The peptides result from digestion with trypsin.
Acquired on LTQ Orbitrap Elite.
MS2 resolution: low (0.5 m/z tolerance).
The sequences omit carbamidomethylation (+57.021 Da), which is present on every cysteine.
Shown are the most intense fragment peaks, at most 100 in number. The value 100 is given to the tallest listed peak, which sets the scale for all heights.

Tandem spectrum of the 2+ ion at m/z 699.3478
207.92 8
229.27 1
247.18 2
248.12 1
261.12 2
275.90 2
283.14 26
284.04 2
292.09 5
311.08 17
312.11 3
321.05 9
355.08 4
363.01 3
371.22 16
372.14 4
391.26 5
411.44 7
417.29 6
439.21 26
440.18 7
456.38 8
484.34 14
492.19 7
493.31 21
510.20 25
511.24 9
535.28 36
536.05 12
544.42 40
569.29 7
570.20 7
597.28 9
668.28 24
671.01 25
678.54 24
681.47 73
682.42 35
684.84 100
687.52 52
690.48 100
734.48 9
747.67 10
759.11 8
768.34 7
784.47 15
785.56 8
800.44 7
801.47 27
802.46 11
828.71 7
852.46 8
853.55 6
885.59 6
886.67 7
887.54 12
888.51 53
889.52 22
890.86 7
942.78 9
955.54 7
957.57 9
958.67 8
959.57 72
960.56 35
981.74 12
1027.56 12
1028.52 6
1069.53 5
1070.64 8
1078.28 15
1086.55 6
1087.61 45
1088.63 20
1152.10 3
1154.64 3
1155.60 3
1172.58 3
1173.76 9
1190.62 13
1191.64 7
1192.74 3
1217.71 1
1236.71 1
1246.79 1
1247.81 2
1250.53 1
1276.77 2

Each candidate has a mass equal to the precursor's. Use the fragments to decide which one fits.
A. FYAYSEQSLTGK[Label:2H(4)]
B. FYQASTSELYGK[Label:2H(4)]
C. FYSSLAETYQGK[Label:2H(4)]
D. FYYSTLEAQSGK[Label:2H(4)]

Choice B (FYQASTSELYGK[Label:2H(4)]).

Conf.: secure, 99%
Explained peaks: 283.14 -> a2, 311.08 -> b2, 371.22 -> y3, 372.14 -> y3 isotope, 439.21 -> b3, 440.18 -> b3 isotope, 484.34 -> y4, 492.19 -> b4-H2O, 493.31 -> b4-NH3, 510.20 -> b4, 511.24 -> b4 isotope, 535.28 -> y10-H2O++, 544.42 -> y10++, 569.29 -> a5, 597.28 -> b5, 690.48 -> parent-H2O++, 768.34 -> b7-NH3, 784.47 -> y7-NH3, 785.56 -> y7-NH3 isotope, 801.47 -> y7, 802.46 -> y7 isotope, 888.51 -> y8, 889.52 -> y8 isotope, 959.57 -> y9, 960.56 -> y9 isotope, 1027.56 -> b9, 1028.52 -> b9 isotope, 1069.53 -> y10-H2O, 1070.64 -> y10-NH3, 1087.61 -> y10, 1088.63 -> y10 isotope, 1172.58 -> b10-H2O, 1190.62 -> b10, 1191.64 -> b10 isotope